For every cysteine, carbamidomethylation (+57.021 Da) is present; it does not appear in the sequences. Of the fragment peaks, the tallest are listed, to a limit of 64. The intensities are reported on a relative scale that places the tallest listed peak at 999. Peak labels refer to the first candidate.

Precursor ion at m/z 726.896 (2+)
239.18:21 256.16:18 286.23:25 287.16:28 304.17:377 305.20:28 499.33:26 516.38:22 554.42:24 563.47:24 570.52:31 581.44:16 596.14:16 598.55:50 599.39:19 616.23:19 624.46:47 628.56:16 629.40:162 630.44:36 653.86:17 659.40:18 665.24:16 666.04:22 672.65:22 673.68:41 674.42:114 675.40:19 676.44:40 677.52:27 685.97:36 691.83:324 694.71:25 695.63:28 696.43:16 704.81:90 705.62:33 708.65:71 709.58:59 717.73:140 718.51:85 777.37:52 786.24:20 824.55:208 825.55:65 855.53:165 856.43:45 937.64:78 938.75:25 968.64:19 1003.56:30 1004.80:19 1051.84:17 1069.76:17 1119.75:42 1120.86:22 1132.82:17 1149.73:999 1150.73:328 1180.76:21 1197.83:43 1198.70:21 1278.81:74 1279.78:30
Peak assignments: {"239.18": "b2-NH3", "286.23": "y2-H2O", "287.16": "y2-NH3", "304.17": "y2", "499.33": "y4-NH3", "516.38": "y4", "570.52": "a5", "581.44": "b5-NH3", "598.55": "b5", "599.39": "b5 iso1", "629.40": "y5", "630.44": "y5 iso1", "695.63": "b6", "696.43": "b6 iso1", "717.73": "precursor-H2O 2+", "824.55": "b7", "825.55": "b7 iso1", "855.53": "y7", "856.43": "y7 iso1", "937.64": "b8", "938.75": "b8 iso1", "1149.73": "b10", "1150.73": "b10 iso1", "1180.76": "y10-NH3", "1197.83": "y10", "1198.70": "y10 iso1", "1278.81": "b11", "1279.78": "b11 iso1"}
Candidates, best first:
  VRQTIPELPDER (99%)
Mods: none
Molecular formula: C62H105N19O21
Share of listed intensity explained: 67%
Residues the ladder does not order: V1-R2, Q3-I5, P9-D10

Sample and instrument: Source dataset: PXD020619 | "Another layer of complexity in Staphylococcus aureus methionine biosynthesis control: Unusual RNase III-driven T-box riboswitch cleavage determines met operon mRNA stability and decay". Biological source: Staphylococcus aureus subsp. aureus str. Newman. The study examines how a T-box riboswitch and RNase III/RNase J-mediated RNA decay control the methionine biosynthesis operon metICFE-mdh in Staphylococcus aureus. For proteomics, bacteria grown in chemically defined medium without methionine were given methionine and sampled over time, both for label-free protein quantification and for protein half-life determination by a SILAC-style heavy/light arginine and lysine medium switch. Experimental condition: strain: Newman; material: cells; medium: chemically defined medium without methionine; treatment: methionine addition after methionine deprivation; dose: 10 mM methionine; time: 60 min after methionine addition; method: Orbitrap Elite, label-free. Proteins were subjected to digestion with trypsin. Ions fragmented via CID. Fragment tolerance: 0.5 m/z.